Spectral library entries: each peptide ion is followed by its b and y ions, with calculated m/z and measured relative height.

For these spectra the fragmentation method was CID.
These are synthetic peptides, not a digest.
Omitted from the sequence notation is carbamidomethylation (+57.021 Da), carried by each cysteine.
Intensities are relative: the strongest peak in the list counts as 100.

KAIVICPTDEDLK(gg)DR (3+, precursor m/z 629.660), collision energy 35
200.139	1.0 b2+
263.192	2.0 b5++
266.646	3.0 y3++
290.146	17.0 y2+
313.223	8.0 b3+
323.188	12.0 y4++
343.207	5.0 b6++
380.701	5.0 y5++
412.292	21.0 b4+
442.257	9.0 b8++
445.222	8.0 y6++
499.771	4.0 b9++
502.736	9.0 y7++
525.376	74.0 b5+
532.284	63.0 y3+
553.260	11.0 y8++
564.292	11.0 b10++
601.786	100.0 y9++
621.805	8.0 b11++
645.368	29.0 y4+
678.347	5.0 b12++
681.801	70.0 y10++
685.407	50.0 b6+
738.343	15.0 y11++
760.395	40.0 y5+
782.459	5.0 b7+
787.878	30.0 y12++
799.416	17.0 b13++
844.420	24.0 y13++
856.930	12.0 b14++
879.938	42.0 y14++
883.507	10.0 b8+
889.437	20.0 y6+
998.534	14.0 b9+
1004.464	23.0 y7+
1105.512	4.0 y8+
1127.577	5.0 b10+
1202.565	16.0 y9+
1242.604	10.0 b11+
1355.688	2.0 b12+
1362.595	2.0 y10+

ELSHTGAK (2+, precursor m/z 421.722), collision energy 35
243.134	22.2 b2+
257.143	11.1 y5++
275.171	11.1 y3+
300.659	22.2 y6++
357.201	22.2 y7++
376.219	33.3 y4+
513.278	11.1 y5+
600.310	100.0 y6+
696.331	11.1 b7+

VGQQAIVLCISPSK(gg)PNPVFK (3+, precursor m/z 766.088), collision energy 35
245.655	1.0 y4++
285.156	6.0 b3+
294.181	2.0 y2+
351.203	1.0 y6++
393.250	1.0 y3+
413.214	6.0 b4+
472.272	3.0 y7++
484.251	13.0 b5+
490.302	3.0 y4+
515.788	3.0 y8++
564.314	36.0 y9++
597.336	11.0 b6+
604.345	2.0 y5+
607.830	32.0 y10++
664.372	8.0 y11++
696.404	8.0 b7+
701.398	20.0 y6+
744.387	29.0 y12++
798.432	2.0 b14++
800.929	50.0 y13++
809.488	7.0 b8+
846.959	1.0 b15++
850.464	87.0 y14++
903.980	1.0 b16++
907.006	100.0 y15++
942.524	54.0 y16++
943.536	23.0 y7+
969.519	5.0 b9+
1006.554	32.0 y17++
1030.568	3.0 y8+
1070.583	2.0 y18++
1075.575	1.0 b19++
1082.603	8.0 b10+
1099.094	13.0 y19++
1127.621	16.0 y9+
1169.635	6.0 b11+
1214.653	11.0 y10+
1327.737	2.0 y11+
1487.767	1.0 y12+

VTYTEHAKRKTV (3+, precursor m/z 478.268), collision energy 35
201.123	7.0 b2+
535.309	7.0 y9++
607.836	5.0 b10++
616.841	100.0 y10++
658.359	2.0 b11++
667.365	26.0 y11++

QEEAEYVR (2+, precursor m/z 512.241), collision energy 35
175.119	8.0 y1+
258.108	6.0 b2+
274.187	37.0 y2+
383.690	5.0 y6++
387.151	4.0 b3+
437.251	100.0 y3+
448.211	2.0 y7++
458.188	4.0 b4+
566.293	49.0 y4+
587.231	2.0 b5+
637.330	28.0 y5+
766.373	18.0 y6+
849.362	1.0 b7+

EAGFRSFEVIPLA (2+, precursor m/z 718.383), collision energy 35
300.192	36.0 y3+
413.276	7.0 y4+
512.344	2.0 y5+
561.278	3.0 b5+
568.790	5.0 b10++
589.832	2.0 y10++
617.317	15.0 b11++
618.343	9.0 y11++
673.859	17.0 b12++
795.378	1.0 b7+
924.421	1.0 b8+
1023.489	11.0 b9+
1136.573	100.0 b10+

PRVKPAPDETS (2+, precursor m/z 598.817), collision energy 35
207.098	1.7 y2+
254.161	13.6 b2+
325.211	3.4 b6++
336.140	6.8 y3+
353.230	8.5 b3+
373.737	3.4 b7++
431.251	62.7 b8++
451.167	6.8 y4+
481.325	100.0 b4+
495.772	66.1 b9++
546.296	96.6 b10++
548.220	86.4 y5+
550.291	32.2 y10++
578.377	11.9 b5+
619.257	6.8 y6+
649.414	79.6 b6+
716.310	52.5 y7+
746.467	5.1 b7+
844.405	3.4 y8+
861.494	18.6 b8+
943.473	8.5 y9+
990.537	5.1 b9+

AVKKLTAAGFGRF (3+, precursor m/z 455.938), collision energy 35
171.113	11.0 b2+
263.642	9.0 y4++
270.697	1.0 b5++
292.153	9.0 y5++
299.208	3.0 b3+
321.221	3.0 b6++
322.187	2.0 y2+
327.672	8.0 y6++
356.739	7.0 b7++
363.190	2.0 y7++
379.209	41.0 y3+
392.258	14.0 b8++
413.714	9.0 y8++
420.769	9.0 b9++
427.303	4.0 b4+
494.303	4.0 b10++
522.814	2.0 b11++
526.277	35.0 y4+
534.303	12.0 y10++
540.387	5.0 b5+
583.299	100.0 y5+
598.351	59.0 y11++
600.864	6.0 b12++
641.434	7.0 b6+
647.885	5.0 y12++
654.336	30.0 y6+
712.472	10.0 b7+
725.373	10.0 y7+
783.509	4.0 b8+
826.421	2.0 y8+
840.530	3.0 b9+
939.505	2.0 y9+

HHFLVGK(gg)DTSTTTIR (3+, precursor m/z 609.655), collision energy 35
175.119	1.0 y1+
245.653	1.0 y4++
275.125	14.0 b2+
288.203	2.0 y2+
317.677	2.0 b5++
339.693	2.0 y6++
346.187	2.0 b6++
389.251	5.0 y3+
390.217	2.0 y7++
422.194	4.0 b3+
447.730	2.0 y8++
467.256	24.0 b7++
490.298	12.0 y4+
524.770	26.0 b8++
535.278	17.0 b4+
568.799	15.0 y9++
575.294	22.0 b9++
591.346	61.0 y5+
597.310	100.0 y10++
618.810	2.0 b10++
634.346	30.0 b5+
646.844	11.0 y11++
669.333	6.0 b11++
678.378	23.0 y6+
691.367	5.0 b6+
703.386	6.0 y12++
719.857	7.0 b12++
770.381	3.0 b13++
776.920	19.0 y13++
779.426	23.0 y7+
826.923	6.0 b14++
845.450	11.0 y14++
894.453	21.0 y8+
933.505	2.0 b7+
1193.612	1.0 y10+

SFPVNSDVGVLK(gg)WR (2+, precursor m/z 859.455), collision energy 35
361.198	7.0 y2+
603.336	11.0 y3+
644.344	3.0 y10++
716.420	15.0 y4+
742.404	100.0 y12++
747.331	1.0 b7+
815.489	4.0 y5+
846.399	2.0 b8+
872.510	15.0 y6+
971.578	8.0 y7+
1002.489	2.0 b10+
1086.605	4.0 y8+
1115.573	1.0 b11+
1173.637	5.0 y9+
1287.680	7.0 y10+
1357.711	4.0 b12+
1483.802	2.0 y12+
1543.790	1.0 b13+

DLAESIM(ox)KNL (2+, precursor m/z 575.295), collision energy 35
229.118	8.0 b2+
246.145	4.0 y2+
300.155	5.0 b3+
361.199	1.0 y6++
374.240	6.0 y3+
425.721	5.0 y7++
429.198	6.0 b4+
452.726	12.0 b8++
461.239	5.0 y8++
509.747	100.0 b9++
516.230	6.0 b5+
517.781	6.0 y9++
521.275	6.0 y4+
629.314	5.0 b6+
634.359	4.0 y5+
721.391	9.0 y6+
776.349	7.0 b7+
850.434	6.0 y7+
904.444	20.0 b8+
921.471	5.0 y8+
1018.487	13.0 b9+

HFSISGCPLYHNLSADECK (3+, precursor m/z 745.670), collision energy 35
276.110	2.0 y4++
285.135	15.0 b2+
286.645	2.0 b5++
307.143	10.0 y2+
372.167	2.0 b3+
436.186	9.0 y3+
443.697	4.0 b8++
485.251	3.0 b4+
500.239	1.0 b9++
537.238	10.0 y9++
551.213	3.0 y4+
572.283	2.0 b5+
581.771	2.0 b10++
618.769	6.0 y10++
622.250	7.0 y5+
650.301	6.0 b11++
707.322	5.0 b12++
709.282	14.0 y6+
723.838	9.0 y12++
763.864	8.0 b13++
789.335	7.0 b7+
803.853	2.0 y13++
807.380	3.0 b14++
822.366	8.0 y7+
832.364	8.0 y14++
842.899	3.0 b15++
875.880	20.0 y15++
900.412	20.0 b16++
932.422	18.0 y16++
936.409	21.0 y8+
964.933	16.0 b17++
975.938	100.0 y17++
999.472	5.0 b9+
1044.949	4.0 b18++
1049.472	35.0 y18++
1073.468	21.0 y9+
1162.535	5.0 b10+
1236.531	4.0 y10+
1446.668	3.0 y12+

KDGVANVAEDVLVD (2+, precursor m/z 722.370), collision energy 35
233.113	5.0 y2+
244.129	1.0 b2+
342.687	3.0 b7++
346.197	4.0 y3+
400.219	3.0 b4+
471.256	4.0 b5+
500.241	2.0 b10++
549.775	12.0 b11++
560.293	3.0 y5+
585.299	6.0 b6+
606.317	51.0 b12++
655.851	100.0 b13++
684.367	21.0 b7+
689.335	8.0 y6+
755.405	6.0 b8+
760.372	5.0 y7+
859.441	3.0 y8+
884.447	5.0 b9+
973.484	3.0 y9+
999.474	2.0 b10+
1044.521	2.0 y10+
1098.543	14.0 b11+
1211.627	28.0 b12+

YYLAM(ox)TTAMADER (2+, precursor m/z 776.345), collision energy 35
304.162	37.7 y2+
327.134	45.3 b2+
346.655	5.7 y6++
397.179	7.6 y7++
419.188	24.5 y3+
440.218	32.1 b3+
490.226	41.5 y4+
511.255	13.2 b4+
521.221	3.8 y9++
556.739	18.9 y10++
613.281	50.9 y11++
621.266	62.3 y5+
658.291	32.1 b5+
692.303	58.5 y6+
694.813	11.3 y12++
759.338	73.6 b6+
793.351	50.9 y7+
860.386	11.3 b7+
894.399	88.7 y8+
931.423	15.1 b8+
1041.434	83.0 y9+
1062.464	15.1 b9+
1112.471	100.0 y10+
1133.501	17.0 b10+
1225.555	54.7 y11+
1248.527	24.5 b11+
1377.570	7.6 b12+